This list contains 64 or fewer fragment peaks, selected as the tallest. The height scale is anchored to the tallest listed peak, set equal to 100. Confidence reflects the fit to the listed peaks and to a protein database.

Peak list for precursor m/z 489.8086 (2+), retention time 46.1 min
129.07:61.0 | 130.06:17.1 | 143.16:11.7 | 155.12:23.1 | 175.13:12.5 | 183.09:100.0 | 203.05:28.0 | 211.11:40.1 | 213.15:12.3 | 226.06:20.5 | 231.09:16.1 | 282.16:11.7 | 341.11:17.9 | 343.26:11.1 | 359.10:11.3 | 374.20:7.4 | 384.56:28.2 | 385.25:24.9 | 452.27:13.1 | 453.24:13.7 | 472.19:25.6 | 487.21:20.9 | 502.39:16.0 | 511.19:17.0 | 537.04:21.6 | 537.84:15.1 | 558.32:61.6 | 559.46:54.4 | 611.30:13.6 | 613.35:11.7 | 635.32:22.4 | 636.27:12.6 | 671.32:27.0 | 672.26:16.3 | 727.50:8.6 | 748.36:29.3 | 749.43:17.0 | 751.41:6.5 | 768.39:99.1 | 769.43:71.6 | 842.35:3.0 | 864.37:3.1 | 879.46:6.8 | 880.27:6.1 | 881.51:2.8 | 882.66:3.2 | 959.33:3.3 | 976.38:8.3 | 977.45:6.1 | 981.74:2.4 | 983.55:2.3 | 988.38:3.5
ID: PLPLALQAR
Confidence: 99%
Modifications: none; Formula: C45H79N13O11; Intensity explained: 34%; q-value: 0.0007; Observed mass: 977.603 Da; Residues the ladder does not order: P1-L2, Q7-A8
Peaks accounted for:
175.13,y1
183.09,a2
211.11,b2
374.20,y3
487.21,y4
558.32,y5
671.32,y6
751.41,y7-NH3
768.39,y7
864.37,y8-NH3

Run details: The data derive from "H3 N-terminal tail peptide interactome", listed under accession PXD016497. Species: Xenopus laevis. Sample details: material: egg extract; extract: biotinylated H3.3 N-terminal tail peptide pull-down, streptavidin beads. The digestion used trypsin. MS2 spectra: HCD, acquired on Orbitrap Fusion. Fragment masses are of low resolution, good to about 0.5 m/z.